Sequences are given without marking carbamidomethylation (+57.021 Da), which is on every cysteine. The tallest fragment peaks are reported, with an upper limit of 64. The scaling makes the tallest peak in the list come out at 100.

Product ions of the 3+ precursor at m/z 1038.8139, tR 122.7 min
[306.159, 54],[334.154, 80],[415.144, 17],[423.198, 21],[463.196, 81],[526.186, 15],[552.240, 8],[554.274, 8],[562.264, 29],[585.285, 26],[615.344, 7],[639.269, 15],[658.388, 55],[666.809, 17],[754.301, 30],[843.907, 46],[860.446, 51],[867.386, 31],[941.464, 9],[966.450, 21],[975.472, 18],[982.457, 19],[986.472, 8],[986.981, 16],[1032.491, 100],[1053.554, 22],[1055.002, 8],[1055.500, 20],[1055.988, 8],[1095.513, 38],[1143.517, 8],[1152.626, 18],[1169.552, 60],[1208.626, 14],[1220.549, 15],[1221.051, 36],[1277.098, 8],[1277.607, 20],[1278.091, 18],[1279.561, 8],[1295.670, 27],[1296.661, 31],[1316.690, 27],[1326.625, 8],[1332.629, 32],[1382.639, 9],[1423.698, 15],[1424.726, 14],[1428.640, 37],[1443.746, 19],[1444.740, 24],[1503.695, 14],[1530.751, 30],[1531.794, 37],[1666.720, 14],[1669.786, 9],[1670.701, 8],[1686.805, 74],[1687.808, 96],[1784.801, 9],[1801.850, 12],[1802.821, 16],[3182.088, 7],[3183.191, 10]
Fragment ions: 658.388: y5; 860.446: y7 +SD; 975.472: y8 +D; 1032.491: y9 +G; 1169.552: y10 +H; 585.285: y10++; 1332.629: y11 +Y; 666.809: y11++; 1686.805: y15; 843.907: y15++; 1801.850: y16 +D; 986.472: y18++ +GI; 1055.002: y19++ +H; 1220.549: y22++ +SDE; 1277.098: y23++ +I; 1326.625: y24++ +V; 334.154: b2 +FW; 463.196: b3 +E; 562.264: b4 +V; 1143.517: b9; 1428.640: b12 +GID; 1669.786: y15-NH3; 1784.801: y16-NH3; 1382.639: y25-NH3++; 306.159: a2; 423.198: internal HGID; 986.981: y18++ isotope; 1055.500: y19++ isotope; 1221.051: y22++ isotope; 1277.607: y23++ isotope; 1687.808: y15 isotope
Candidate sequences: {"FWEVISDEHGIDPSGIYHGDSDLQLER": "near certain"}
PTMs: none | Monoisotopic mass: 3113.4367 Da | Cleavages seen: 14 of 26 | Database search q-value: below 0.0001 | Protein match: Tubulin beta chain (MEDL_33542, A0A8S3SMY1) | Observed mass: 3113.420 Da | Order not fixed by the main ion series: F1-W2, S6-E8, G10-I11, P13-I16, S21-D22, L23-R27

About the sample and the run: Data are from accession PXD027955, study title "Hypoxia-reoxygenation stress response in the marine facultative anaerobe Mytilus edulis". Species sampled: Mytilus edulis. The sample: material: digestive gland mitochondria; extract: phosphoprotein enrichment; treatment: hypoxia-reoxygenation (10 min anoxia, 15 min reoxygenation). Digestion was done with trypsin. Mass spectrometer: Q Exactive.